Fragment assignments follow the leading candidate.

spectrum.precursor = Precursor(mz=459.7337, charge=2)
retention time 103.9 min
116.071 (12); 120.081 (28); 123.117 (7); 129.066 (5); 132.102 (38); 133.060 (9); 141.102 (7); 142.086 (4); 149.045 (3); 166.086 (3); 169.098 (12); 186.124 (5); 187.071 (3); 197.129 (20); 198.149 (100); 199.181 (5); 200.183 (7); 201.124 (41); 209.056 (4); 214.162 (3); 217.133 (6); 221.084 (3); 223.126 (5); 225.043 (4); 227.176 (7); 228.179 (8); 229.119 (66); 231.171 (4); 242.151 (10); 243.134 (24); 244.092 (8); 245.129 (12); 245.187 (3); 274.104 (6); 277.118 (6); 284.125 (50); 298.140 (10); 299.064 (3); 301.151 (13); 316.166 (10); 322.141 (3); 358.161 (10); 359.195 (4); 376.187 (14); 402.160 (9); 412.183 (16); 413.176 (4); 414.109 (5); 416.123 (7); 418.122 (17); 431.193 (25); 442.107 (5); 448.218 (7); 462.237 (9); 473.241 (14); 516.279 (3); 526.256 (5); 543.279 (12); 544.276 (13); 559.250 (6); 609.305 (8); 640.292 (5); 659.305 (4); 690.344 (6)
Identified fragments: imm(F) (120.08) | y_1 (132.10) | a_2 (201.12) | b_2 (229.12) | y_2-H2O (242.15) | y_2-NH3 (243.13) | internal PAD (284.13) | internal FPA (316.17) | y_3-NH3 (358.16) | b_3 (376.19) | internal PADQ (412.18) | internal FPAD (431.19) | b_4 (473.24) | a_5 (516.28) | y_5 (543.28) | b_5 (544.28) | b_6 (659.31) | y_6 (690.34)
Proposed sequence: VEFPADQL - 99%
Calculated monoisotopic mass: 917.4494 Da | Intensity explained: 49% | Bonds covered: 6 of 7 | Source protein: Malate dehydrogenase (mdh2, Q7T334) | Position in protein: 215-222 | Neutral mass: 917.453 Da | Cleavage: one end was not made by the enzyme | Residues whose order the peaks leave open: V1-E2

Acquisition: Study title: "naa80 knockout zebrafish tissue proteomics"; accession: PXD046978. Sampled organism(s): Danio rerio. Zebrafish carrying CRISPR knockout alleles of naa80, the actin N-terminal acetyltransferase, were used to test whether Naa80 acetylates actins in vivo. Skeletal muscle, heart and gut from wild-type, heterozygous and homozygous (two allele) adult fish were analysed by shotgun proteomics to read actin N-terminal acetylation status. Cleavage enzyme: trypsin. Fragment spectra were generated by HCD and measured on Orbitrap Exploris 480.